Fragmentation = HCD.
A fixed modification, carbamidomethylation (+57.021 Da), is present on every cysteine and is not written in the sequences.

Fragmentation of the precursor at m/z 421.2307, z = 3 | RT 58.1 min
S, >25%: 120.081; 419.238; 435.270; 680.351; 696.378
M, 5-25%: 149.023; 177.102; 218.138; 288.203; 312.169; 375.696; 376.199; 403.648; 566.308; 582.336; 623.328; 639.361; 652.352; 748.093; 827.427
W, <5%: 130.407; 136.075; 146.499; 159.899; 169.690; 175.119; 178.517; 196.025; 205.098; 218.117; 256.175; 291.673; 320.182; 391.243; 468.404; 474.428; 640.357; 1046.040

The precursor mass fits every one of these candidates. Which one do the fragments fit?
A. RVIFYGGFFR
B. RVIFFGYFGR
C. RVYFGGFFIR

Selected: C, RVYFGGFFIR. Tally of matched b and y ions: 2 for A, 2 for B and 16 for C.

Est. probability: 0.99
Peak labels: 120.081 b2-NH3^2, 136.075 Y immonium, 175.119 y1, 177.102 FG-CO internal, 205.098 FG internal, 218.138 y3^2, 256.175 b2, 288.203 y2, 291.673 y4^2, 312.169 b5^2, 320.182 y5^2, 391.243 a3, 419.238 b3, 435.270 y3, 566.308 b4, 582.336 y4, 623.328 b5, 639.361 y5, 652.352 a6, 680.351 b6, 696.378 y6, 827.427 b7